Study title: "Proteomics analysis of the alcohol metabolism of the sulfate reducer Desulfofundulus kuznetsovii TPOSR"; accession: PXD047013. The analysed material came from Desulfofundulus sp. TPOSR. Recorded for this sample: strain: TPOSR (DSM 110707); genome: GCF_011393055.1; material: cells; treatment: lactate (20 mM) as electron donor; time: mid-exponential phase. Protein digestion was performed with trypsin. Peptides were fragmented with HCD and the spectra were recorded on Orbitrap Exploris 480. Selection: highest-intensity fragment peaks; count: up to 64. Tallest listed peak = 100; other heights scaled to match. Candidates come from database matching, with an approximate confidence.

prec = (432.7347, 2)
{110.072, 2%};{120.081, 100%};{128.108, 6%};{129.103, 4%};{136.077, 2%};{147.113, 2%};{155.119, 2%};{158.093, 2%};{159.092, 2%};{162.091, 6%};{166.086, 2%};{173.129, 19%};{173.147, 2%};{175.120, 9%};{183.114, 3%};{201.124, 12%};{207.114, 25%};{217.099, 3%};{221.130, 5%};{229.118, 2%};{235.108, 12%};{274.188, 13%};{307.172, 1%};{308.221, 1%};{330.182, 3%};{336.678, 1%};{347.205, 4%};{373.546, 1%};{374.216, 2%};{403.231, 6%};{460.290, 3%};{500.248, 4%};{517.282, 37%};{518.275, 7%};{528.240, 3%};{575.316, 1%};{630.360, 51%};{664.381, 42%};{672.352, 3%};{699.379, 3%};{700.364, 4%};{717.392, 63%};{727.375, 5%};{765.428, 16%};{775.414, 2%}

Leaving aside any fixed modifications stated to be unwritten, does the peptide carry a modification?
Nope.

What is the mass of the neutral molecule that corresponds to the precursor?
863.455 Da, i.e. (m/z − 1.00728) × 2.

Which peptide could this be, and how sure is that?
FSLNEVR
Posterior probability: 0.99
Lower-ranked matches: -

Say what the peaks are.
175.120 y1
274.188 y2
403.231 y3
630.360 y5
717.392 y6
235.108 b2
158.093 y1-17
500.248 y4-17
307.172 y5-17^2
699.379 y6-18
700.364 y6-17
217.099 b2-18
330.182 b3-18
207.114 a2
229.118 internal-EV
120.081 immonium F
Likely interfering peptide: VTFGLATR/2 at m/z 432.75, with b2 201.124, y3 347.205, y4 460.290, y6 664.381, y7 765.428